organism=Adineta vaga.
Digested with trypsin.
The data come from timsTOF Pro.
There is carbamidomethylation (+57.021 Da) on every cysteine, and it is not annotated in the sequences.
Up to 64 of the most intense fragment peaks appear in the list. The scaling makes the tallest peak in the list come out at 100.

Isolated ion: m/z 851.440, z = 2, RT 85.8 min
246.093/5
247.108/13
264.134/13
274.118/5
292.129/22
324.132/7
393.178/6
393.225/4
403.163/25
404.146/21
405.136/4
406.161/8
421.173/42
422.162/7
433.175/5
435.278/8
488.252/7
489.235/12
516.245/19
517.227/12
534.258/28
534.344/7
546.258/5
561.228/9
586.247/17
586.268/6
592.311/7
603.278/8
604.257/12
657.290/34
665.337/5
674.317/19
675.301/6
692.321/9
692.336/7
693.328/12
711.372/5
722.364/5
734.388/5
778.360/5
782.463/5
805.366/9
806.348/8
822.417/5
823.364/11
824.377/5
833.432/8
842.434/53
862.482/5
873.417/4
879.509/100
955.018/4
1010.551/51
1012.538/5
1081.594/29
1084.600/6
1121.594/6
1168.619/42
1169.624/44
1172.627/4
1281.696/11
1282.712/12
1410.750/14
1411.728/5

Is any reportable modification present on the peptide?
Nope.

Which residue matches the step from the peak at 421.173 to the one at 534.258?
The difference is 113.085, which corresponds to leucine or isoleucine (L/I), residue mass 113.084.

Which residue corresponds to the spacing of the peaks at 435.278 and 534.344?
Spacing 99.066 -> valine (V), residue mass 99.068.

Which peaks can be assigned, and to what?
435.278 y3 | 534.344 y4 | 782.463 y6 | 879.509 y7 | 1010.551 y8 | 1081.594 y9 | 1168.619 y10 | 1281.696 y11 | 1410.750 y12 | 292.129 b2 | 421.173 b3 | 534.258 b4 | 692.321 b6 | 823.364 b7 | 862.482 y7-NH3 | 274.118 b2-H2O | 403.163 b3-H2O | 404.146 b3-NH3 | 516.245 b4-H2O | 517.227 b4-NH3 | 603.278 b5-H2O | 604.257 b5-NH3 | 674.317 b6-H2O | 675.301 b6-NH3 | 805.366 b7-H2O | 806.348 b7-NH3 | 264.134 a2 | 393.178 a3 | 842.434 precursor-H2O++ | 592.311 internal-PTFVF | 1169.624 y10 isotope

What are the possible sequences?
QYEISAMPTFVFIR
Match confidence: confident

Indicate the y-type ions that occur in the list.
y3, y4, y6, y7, y8, y9, y10, y11 and y12.

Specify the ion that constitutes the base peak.
m/z 879.509 represents y7, namely the last 7 residues (PTFVFIR), charge 1+.

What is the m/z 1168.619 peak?
mz=1168.619; ion=y10; description=the last 10 residues (SAMPTFVFIR), charge 1+